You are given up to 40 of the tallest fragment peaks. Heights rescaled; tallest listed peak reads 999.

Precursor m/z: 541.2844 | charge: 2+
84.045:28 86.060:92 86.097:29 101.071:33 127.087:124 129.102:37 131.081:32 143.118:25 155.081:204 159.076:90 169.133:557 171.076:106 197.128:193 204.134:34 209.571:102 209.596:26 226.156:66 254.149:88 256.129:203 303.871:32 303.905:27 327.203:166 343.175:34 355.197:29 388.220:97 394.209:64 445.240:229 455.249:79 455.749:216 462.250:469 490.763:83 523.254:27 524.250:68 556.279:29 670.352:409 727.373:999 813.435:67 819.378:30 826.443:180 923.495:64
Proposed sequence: TGPVGPQGPSGK (confident, 99%)
PTMs: none; Elemental formula: C46H76N14O16; Calculated mass: 1080.5564 Da; Mass error: -2.0 ppm
Fragment annotation:
84.05  immonium Q-NH3
101.07  immonium Q
127.09  internal-GP-CO
129.10  y1-H2O
131.08  a2
155.08  internal-GP
159.08  b2
169.13  internal-PV-CO
197.13  internal-PV
204.13  y2
254.15  internal-GPV
256.13  b3
327.20  a4
355.20  b4
388.22  y4
394.21  b5-H2O
445.24  y5
462.25  y10^2
490.76  y11^2
524.25  internal-PQGPSG
556.28  y6-NH3
670.35  y7
727.37  y8
826.44  y9
923.50  y10

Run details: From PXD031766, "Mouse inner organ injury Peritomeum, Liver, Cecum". The origin of the sample is Mus musculus. Sample conditions: strain: C57BL/6J; genotype: wild type; material: peritoneum; site: distant wound; treatment: surface matrix labeling with NHS-biotin and distant injury; time: 24 hours post injury; extract: streptavidin pulldown of biotin-labeled matrix. The peptides result from digestion with trypsin. Spectra were recorded on Q Exactive HF using HCD fragmentation.